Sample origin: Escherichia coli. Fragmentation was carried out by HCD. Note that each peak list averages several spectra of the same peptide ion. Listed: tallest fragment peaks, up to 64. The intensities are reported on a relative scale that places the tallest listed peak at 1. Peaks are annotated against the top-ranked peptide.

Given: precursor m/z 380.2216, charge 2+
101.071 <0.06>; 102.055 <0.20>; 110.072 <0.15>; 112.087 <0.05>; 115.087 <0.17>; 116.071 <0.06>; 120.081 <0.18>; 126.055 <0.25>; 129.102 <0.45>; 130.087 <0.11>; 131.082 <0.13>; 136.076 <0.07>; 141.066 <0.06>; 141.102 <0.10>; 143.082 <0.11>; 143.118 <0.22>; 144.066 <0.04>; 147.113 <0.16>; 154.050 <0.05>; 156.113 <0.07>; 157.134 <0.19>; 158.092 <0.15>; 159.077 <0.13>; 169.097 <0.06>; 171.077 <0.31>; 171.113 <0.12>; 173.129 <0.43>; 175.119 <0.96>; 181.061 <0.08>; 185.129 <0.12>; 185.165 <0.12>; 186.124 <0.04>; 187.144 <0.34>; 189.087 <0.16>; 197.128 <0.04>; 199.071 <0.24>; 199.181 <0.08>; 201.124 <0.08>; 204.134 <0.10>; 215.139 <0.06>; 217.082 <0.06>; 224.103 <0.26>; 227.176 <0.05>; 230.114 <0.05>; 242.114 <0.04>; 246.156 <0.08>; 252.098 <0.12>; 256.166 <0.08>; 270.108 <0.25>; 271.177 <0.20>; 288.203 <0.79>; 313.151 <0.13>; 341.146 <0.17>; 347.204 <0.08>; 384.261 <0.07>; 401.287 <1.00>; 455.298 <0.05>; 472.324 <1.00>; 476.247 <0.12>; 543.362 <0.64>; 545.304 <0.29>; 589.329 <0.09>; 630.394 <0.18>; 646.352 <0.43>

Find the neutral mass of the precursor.
That works out to 758.429 Da: (m/z − 1.00728) × 2.

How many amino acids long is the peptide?
Length: 7 residues.

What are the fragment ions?
m/z 175.119: y(1)
m/z 288.203: y(2)
m/z 401.287: y(3)
m/z 472.324: y(4)
m/z 543.362: y(5)
m/z 630.394: y(6)
m/z 217.082: b(2)
m/z 158.092: y(1)-NH3
m/z 271.177: y(2)-NH3
m/z 384.261: y(3)-NH3
m/z 455.298: y(4)-NH3
m/z 199.071: b(2)-H2O
m/z 270.108: b(3)-H2O
m/z 341.146: b(4)-H2O
m/z 102.055: a(1)
m/z 189.087: a(2)
m/z 115.087: int AA-CO
m/z 131.082: int SA-CO
m/z 141.066: int SA-H2O
m/z 143.082: int AA
m/z 157.134: int AL-CO
m/z 159.077: int SA
m/z 185.129: int AL
m/z 199.181: int LL-CO
m/z 227.176: int LL
m/z 230.114: int SAA
m/z 256.166: int AAL
m/z 112.087: immonium R-NH3

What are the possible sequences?
ESAALLR (near certain)

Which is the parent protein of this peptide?
Protein YhjJ (yhjJ, P37648), residues 288 to 294.